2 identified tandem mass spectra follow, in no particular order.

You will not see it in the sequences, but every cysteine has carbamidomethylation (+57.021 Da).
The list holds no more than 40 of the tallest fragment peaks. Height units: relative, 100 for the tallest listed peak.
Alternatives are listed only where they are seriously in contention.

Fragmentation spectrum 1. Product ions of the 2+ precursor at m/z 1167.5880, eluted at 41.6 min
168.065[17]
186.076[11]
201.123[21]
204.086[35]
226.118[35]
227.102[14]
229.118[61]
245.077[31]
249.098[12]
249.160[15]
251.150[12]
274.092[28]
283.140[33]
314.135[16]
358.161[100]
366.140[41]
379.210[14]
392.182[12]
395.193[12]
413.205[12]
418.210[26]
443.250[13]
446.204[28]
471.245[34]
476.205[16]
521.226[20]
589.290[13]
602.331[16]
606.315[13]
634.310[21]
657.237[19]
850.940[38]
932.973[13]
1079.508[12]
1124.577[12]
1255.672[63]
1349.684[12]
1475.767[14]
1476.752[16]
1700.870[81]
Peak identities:
y5: 602.331
y11: 1255.672
y13: 1475.767
y15: 1700.870
y15^2: 850.940
b2: 229.118
b3: 358.161
b4: 471.245
b5: 634.310
b9: 1079.508
a2: 201.123
a4: 443.250
a5: 606.315
int(PQ): 226.118
int(PE): 227.102
int(DE): 245.077
int(HL): 251.150
int(PQG): 283.140
int(PES): 314.135
int(IQH): 379.210
int(PESV): 413.205
int(YPQG): 446.204
int(DELY): 521.226
Best hit: LDELYPQGYPESVIQHLGYL (90%)
Explained intensity: 69%

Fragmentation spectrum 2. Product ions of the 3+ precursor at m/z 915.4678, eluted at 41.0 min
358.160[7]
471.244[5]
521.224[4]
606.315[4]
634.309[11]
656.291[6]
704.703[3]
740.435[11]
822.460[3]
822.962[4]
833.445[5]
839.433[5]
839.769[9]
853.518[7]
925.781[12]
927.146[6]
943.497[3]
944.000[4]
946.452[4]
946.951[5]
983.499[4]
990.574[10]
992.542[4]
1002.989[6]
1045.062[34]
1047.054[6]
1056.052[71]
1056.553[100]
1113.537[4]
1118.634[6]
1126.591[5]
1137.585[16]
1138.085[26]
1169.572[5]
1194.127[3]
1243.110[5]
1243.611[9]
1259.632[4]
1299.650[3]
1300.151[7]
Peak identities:
y6: 740.435
y7: 853.518
y8: 990.574
y9: 1118.634
y16^2: 943.497
y18^2: 1056.052
y19^2: 1137.585
y20^2: 1194.127
y21^3: 839.433
b3: 358.160
b4: 471.244
b5: 634.309
b16^2: 946.452
b17^2: 1002.989
b20^2: 1169.572
b21^2: 1243.110
b22^2: 1299.650
y18-H2O^2: 1047.054
a5: 606.315
int(DELY): 521.224
y21^3 iso1: 839.769
y16^2 iso1: 944.000
b16^2 iso1: 946.951
y18^2 iso1: 1056.553
y19^2 iso1: 1138.085
b21^2 iso1: 1243.611
b22^2 iso1: 1300.151
Best hit: LDELYPQGYPESVIQHLGYLFLK with a sodium ion in place of a proton (+21.982 Da) (unlocalised) (90%)

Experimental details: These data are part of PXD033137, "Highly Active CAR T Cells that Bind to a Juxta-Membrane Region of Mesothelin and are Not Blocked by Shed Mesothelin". The sample was prepared from Homo sapiens. Cleavage enzyme: trypsin. Instrument: Orbitrap Fusion.